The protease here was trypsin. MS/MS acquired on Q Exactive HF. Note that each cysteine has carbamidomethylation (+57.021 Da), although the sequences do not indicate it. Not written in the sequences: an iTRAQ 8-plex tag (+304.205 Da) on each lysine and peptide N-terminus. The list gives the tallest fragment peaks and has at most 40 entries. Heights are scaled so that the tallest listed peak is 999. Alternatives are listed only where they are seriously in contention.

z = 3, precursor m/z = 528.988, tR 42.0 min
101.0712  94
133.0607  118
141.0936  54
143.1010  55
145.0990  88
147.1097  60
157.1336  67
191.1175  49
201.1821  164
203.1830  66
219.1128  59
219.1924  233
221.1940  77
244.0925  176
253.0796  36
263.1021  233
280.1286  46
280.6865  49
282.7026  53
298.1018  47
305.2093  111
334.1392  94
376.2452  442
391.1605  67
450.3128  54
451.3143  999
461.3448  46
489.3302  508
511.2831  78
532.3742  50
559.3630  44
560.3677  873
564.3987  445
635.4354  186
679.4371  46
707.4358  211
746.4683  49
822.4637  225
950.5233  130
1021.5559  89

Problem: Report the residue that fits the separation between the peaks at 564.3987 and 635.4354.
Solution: The spacing of 71.0367 matches alanine (A), whose residue mass is 71.0371.

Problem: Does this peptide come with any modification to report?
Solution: Negative.

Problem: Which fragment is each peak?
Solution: 101.0712 -> imm. Q; 191.1175 -> int AF-CO; 219.1128 -> int AF; 244.0925 -> int DQ; 263.1021 -> int FD; 282.7026 -> y2^2; 305.2093 -> whole tag; 334.1392 -> int AFD; 376.2452 -> b1; 391.1605 -> int FDQ; 451.3143 -> y1; 489.3302 -> b2; 532.3742 -> a3; 560.3677 -> b3; 564.3987 -> y2; 635.4354 -> y3; 679.4371 -> a4; 707.4358 -> b4; 746.4683 -> y4-NH3; 822.4637 -> b5; 950.5233 -> b6; 1021.5559 -> b7

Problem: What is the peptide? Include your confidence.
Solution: ALAFDQAIK - 99%

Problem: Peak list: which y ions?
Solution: y1, y2 and y3.

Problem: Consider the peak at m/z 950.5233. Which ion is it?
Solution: m/z 950.5233 is due to b6, that is, the first 6 residues (ALAFDQ), charge 1+.

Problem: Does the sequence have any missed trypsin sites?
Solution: The peptide contains none.

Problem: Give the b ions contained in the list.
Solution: b1, b2, b3, b4, b5, b6 and b7.